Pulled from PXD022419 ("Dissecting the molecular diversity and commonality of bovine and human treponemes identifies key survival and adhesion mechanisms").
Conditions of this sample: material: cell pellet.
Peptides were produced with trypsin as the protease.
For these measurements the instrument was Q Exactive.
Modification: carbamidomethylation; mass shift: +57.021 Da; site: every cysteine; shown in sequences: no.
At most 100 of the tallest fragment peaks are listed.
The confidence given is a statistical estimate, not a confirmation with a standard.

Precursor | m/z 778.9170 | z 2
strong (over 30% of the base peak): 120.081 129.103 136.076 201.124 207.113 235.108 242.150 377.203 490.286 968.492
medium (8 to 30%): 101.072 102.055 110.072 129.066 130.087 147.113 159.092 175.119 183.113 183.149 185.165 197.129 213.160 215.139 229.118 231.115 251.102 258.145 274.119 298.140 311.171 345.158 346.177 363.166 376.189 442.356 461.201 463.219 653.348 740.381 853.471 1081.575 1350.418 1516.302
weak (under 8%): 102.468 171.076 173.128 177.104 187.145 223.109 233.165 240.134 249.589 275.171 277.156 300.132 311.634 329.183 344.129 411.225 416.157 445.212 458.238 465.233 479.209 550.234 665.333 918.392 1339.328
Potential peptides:
  GAISFIDISYITEK | 99%
Share of listed intensity explained: 70%
Bonds covered: 11 of 13
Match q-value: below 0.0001
Protein match: 1-deoxy-D-xylulose 5-phosphate reductoisomerase (dxr, A0A0B7GUM0)
Position in protein: 324-337
Precursor neutral mass: 1555.819 Da
Peak assignments: a2 = 101.072, Imm-E = 102.055, Imm-F = 120.081, b2 = 129.066, y1-H2O = 129.103, y1-NH3 = 130.087, Imm-Y = 136.076, y1 = 147.113, internal-IS-CO = 173.128, internal-IS-H2O = 183.113, internal-IT-CO = 187.145, internal-IT-H2O = 197.129, internal-IS = 201.124, internal-SF-CO = 207.113, internal-IT = 215.139, internal-SY-CO = 223.109, internal-ID = 229.118, internal-SF = 235.108, b3 = 242.150, internal-SY = 251.102, y2-H2O = 258.145, internal-YI = 277.156, b4-H2O = 311.171, b4 = 329.183, internal-FID = 376.189, y3 = 377.203, b5-H2O = 458.238, internal-SFID = 463.219, internal-SYIT = 465.233, y4 = 490.286, y5 = 653.348, y6 = 740.381, y7 = 853.471, y8 = 968.492, y9 = 1081.575